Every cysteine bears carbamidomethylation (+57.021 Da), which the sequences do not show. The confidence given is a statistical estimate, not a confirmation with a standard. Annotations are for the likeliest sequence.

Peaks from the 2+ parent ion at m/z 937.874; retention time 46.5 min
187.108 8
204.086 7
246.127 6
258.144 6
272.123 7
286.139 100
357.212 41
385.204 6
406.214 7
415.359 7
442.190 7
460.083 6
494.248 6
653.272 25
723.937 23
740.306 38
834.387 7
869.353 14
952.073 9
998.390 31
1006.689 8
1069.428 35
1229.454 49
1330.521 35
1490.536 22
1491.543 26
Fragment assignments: 406.214 [y3 +MQK] | 653.272 [y5 +CS] | 740.306 [y6 +S] | 869.353 [y7 +E] | 998.390 [y8 +E] | 1069.428 [y9 +A] | 1229.454 [y10 +C] | 1330.521 [y11 +T] | 1490.536 [y12 +C] | 286.139 [b3 +LGD] | 385.204 [b4 +V] | 258.144 [a3] | 357.212 [a4] | 272.123 [internal GDV] | 1491.543 [y12 iso1]
Proposed sequence: LGDVCTCAEESCSMQK
Certainty: 0.99
Also possible: none
PTMs: only the fixed ones; Formula: C71H119N21O30S4; Calculated mass: 1873.7315 Da; Explained intensity: 83%; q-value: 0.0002; Specificity: one end was not made by the enzyme; Residues the ladder does not order: L1-D3, C12-S13, M14-K16

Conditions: Sample: Salmo salar. The protein sample was treated with trypsin for digestion. Data acquired on Q Exactive.